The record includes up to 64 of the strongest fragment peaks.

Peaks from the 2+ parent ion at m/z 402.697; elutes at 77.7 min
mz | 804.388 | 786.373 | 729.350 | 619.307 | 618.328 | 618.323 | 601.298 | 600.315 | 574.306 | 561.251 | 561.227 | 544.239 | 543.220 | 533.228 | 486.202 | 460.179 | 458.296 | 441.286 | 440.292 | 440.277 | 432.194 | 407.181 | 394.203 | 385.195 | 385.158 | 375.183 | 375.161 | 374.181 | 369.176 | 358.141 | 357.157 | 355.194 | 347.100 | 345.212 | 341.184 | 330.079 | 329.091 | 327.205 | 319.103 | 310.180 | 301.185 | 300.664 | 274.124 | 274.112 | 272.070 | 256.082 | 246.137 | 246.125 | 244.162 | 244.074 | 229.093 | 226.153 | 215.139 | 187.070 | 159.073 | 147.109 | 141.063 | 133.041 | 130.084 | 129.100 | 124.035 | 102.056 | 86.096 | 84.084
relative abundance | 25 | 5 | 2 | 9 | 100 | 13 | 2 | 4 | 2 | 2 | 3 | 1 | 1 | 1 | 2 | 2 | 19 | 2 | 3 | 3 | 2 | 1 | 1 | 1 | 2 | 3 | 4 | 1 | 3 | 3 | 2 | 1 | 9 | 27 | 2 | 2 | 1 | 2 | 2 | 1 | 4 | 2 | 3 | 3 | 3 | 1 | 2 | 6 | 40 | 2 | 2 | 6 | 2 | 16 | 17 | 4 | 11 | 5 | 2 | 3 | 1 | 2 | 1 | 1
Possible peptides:
#1 GEC(cam)ITPK [95%]
Theoretical neutral mass: 803.3847 Da; Intensity explained: 74%; Protein match: 5'-nucleotidase SurE (surE, A0AB37UYU7); Location: 184-190; Taxon: Helicobacter pylori; Observed mass: 803.379 Da
Identified fragments: 86.096 -> L/I immonium; 102.056 -> E immonium; 129.100 -> y_1-H2O; 130.084 -> y_1-NH3; 133.041 -> C(cam) immonium; 147.109 -> y_1; 159.073 -> a_2; 187.070 -> b_2; 215.139 -> IT internal; 226.153 -> y_2-H2O; 244.162 -> y_2; 300.664 -> y_5-H2O(2+); 319.103 -> a_3; 327.205 -> y_3-H2O; 329.091 -> b_3-H2O; 345.212 -> y_3; 347.100 -> b_3; 374.181 -> y_6(2+); 440.292 -> y_4-H2O; 458.296 -> y_4; 460.179 -> b_4; 543.220 -> b_5-H2O; 561.227 -> b_5; 600.315 -> y_5-H2O; 601.298 -> y_5-NH3; 618.328 -> y_5; 729.350 -> y_6-H2O; 804.388 -> parent

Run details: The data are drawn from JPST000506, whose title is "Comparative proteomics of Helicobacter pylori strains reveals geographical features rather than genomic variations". Experimental condition: organism: Helicobacter pylori. Digest: trypsin.